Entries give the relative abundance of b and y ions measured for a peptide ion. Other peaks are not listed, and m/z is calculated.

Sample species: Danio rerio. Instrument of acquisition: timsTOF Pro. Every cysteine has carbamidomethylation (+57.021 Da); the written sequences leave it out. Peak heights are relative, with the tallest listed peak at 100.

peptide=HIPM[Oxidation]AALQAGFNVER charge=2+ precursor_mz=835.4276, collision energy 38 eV
251.150|11.1% = b2
304.162|3.3% = y2
403.230|7.4% = y3
495.238|12.2% = b4
517.273|21.5% = y4
566.276|13.0% = b5
637.313|13.7% = b6
664.341|11.9% = y5
721.363|33.7% = y6
750.397|4.8% = b7
792.400|20.0% = y7
878.455|4.1% = b8
920.458|8.1% = y8
949.492|8.5% = b9
1006.514|17.0% = b10
1033.542|3.3% = y9
1104.580|11.1% = y10
1153.582|3.7% = b11
1175.617|15.9% = y11
1419.705|100.0% = y13
1495.736|15.2% = b14
1532.789|4.4% = y14

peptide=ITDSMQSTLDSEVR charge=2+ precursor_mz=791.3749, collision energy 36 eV
274.187|24.2% = y2
330.166|22.1% = b3
403.230|60.0% = y3
417.198|11.6% = b4
490.262|58.9% = y4
548.238|57.9% = b5
605.289|69.5% = y5
676.297|62.1% = b6
718.373|65.3% = y6
763.329|25.3% = b7
819.421|91.6% = y7
864.377|13.7% = b8
906.453|100.0% = y8
977.461|9.5% = b9
1034.511|89.5% = y9
1165.552|27.4% = y10
1252.584|53.7% = y11
1367.611|10.5% = y12
1468.658|21.1% = y13

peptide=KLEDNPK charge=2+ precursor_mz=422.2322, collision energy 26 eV
242.186|11.5% = b2
244.166|32.5% = y2
358.208|7.8% = y3
371.229|3.7% = b3
473.235|58.8% = y4
486.256|23.9% = b4
600.299|21.0% = b5
602.278|100.0% = y5
697.352|9.5% = b6
715.362|80.7% = y6

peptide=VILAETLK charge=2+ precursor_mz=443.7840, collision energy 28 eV
213.160|2.2% = b2
260.197|14.0% = y2
326.244|4.4% = b3
361.245|22.3% = y3
490.287|12.1% = y4
561.324|26.6% = y5
627.371|6.3% = b6
674.408|100.0% = y6
787.492|12.6% = y7

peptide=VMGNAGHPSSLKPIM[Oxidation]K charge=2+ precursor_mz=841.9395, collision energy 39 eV
294.148|7.5% = y2
402.181|21.7% = b4
407.232|47.5% = y3
473.218|100.0% = b5
504.285|17.5% = y4
530.239|16.7% = b6
632.380|19.2% = y5
667.298|65.8% = b7
745.464|36.7% = y6
764.351|8.3% = b8
832.496|9.2% = y7
851.383|36.7% = b9
919.528|30.0% = y8
938.415|19.2% = b10
1016.581|44.2% = y9
1051.499|21.7% = b11
1153.640|11.7% = y10
1179.594|34.2% = b12
1210.661|27.5% = y11
1281.698|9.2% = y12
1389.731|30.0% = b14
1452.763|15.8% = y14

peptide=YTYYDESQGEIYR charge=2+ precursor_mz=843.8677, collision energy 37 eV
265.118|56.8% = b2
338.182|49.4% = y2
428.182|46.9% = b3
451.266|82.7% = y3
580.309|70.4% = y4
591.245|74.1% = b4
637.330|97.5% = y5
706.272|76.6% = b5
765.389|76.6% = y6
835.314|12.3% = b6
852.421|13.6% = y7
922.346|42.0% = b7
981.464|25.9% = y8
1096.491|100.0% = y9
1236.469|12.3% = b10
1259.554|13.6% = y10
1422.617|32.1% = y11

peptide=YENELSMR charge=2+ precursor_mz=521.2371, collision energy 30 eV
293.113|26.0% = b2
306.159|13.1% = y2
393.191|32.7% = y3
407.156|11.1% = b3
506.276|34.8% = y4
536.199|4.5% = b4
635.318|33.7% = y5
749.361|100.0% = y6
878.404|32.8% = y7

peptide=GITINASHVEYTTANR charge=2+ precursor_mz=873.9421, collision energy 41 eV
272.160|90.8% = b3
289.162|55.2% = y2
360.199|100.0% = y3
385.245|56.3% = b4
461.247|82.8% = y4
499.287|10.3% = b5
562.294|85.1% = y5
570.325|83.9% = b6
657.357|31.0% = b7
725.358|60.9% = y6
794.416|41.4% = b8
854.400|64.4% = y7
893.484|60.9% = b9
953.469|13.8% = y8
1022.527|11.5% = b10
1090.528|11.5% = y9
1177.560|26.4% = y10
1185.590|39.1% = b11
1248.597|70.1% = y11
1362.640|81.6% = y12

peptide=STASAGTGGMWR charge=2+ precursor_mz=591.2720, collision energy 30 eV
347.156|34.4% = b4
361.198|31.2% = y2
418.193|23.1% = b5
475.215|23.1% = b6
492.239|22.5% = y3
549.260|46.2% = y4
576.262|5.6% = b7
606.282|42.5% = y5
633.284|23.1% = b8
707.329|60.0% = y6
764.351|100.0% = y7
821.346|5.6% = b10
835.388|23.8% = y8
922.420|44.4% = y9
993.457|48.1% = y10

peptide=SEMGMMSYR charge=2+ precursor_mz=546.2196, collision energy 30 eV
217.082|5.5% = b2
338.182|12.4% = y2
348.122|9.9% = b3
405.144|11.3% = b4
425.214|17.6% = y3
536.184|5.7% = b5
556.255|48.9% = y4
687.295|27.1% = y5
744.317|100.0% = y6
875.357|15.1% = y7
1004.400|7.6% = y8

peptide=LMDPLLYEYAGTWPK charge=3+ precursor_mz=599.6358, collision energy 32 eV
360.159|40.0% = b3
430.245|94.5% = y3
457.212|81.8% = b4
476.232|100.0% = y8(2+)
570.296|40.0% = b5
588.314|20.0% = y5
659.351|34.5% = y6
683.380|56.3% = b6
822.414|20.0% = y7
846.443|16.4% = b7
951.457|16.4% = y8
975.486|18.2% = b8
1114.520|16.4% = y9

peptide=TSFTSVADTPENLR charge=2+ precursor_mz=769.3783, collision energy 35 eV
288.203|17.4% = y2
336.155|22.2% = b3
402.246|30.5% = y3
437.203|57.5% = b4
524.235|15.6% = b5
531.289|18.0% = y4
623.304|21.6% = b6
628.341|100.0% = y5
694.341|5.4% = b7
729.389|59.9% = y6
809.368|16.2% = b8
844.416|81.4% = y7
910.415|15.0% = b9
915.453|99.4% = y8
1014.521|7.2% = y9
1101.553|36.5% = y10
1202.601|12.6% = y11
1436.702|5.4% = y13

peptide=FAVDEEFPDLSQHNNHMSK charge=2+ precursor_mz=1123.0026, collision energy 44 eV
433.208|90.9% = b4
502.244|95.5% = y4
562.251|40.9% = b5
691.293|100.0% = b6
730.330|90.9% = y6
838.362|22.7% = b7
867.389|52.3% = y7
1407.643|47.7% = y12

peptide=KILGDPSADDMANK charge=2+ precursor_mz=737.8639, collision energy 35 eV
242.186|29.4% = b2
261.156|53.9% = y2
332.193|39.2% = y3
355.270|15.4% = b3
463.233|18.9% = y4
527.319|100.0% = b5
578.260|17.5% = y5
693.287|30.8% = y6
711.404|16.8% = b7
764.324|16.1% = y7
782.441|7.7% = b8
851.356|26.6% = y8
897.468|13.3% = b9
948.409|92.3% = y9
1012.495|13.3% = b10
1063.436|6.3% = y10
1120.458|6.3% = y11
1143.535|12.6% = b11
1214.572|11.2% = b12
1233.542|7.7% = y12
1346.626|7.7% = y13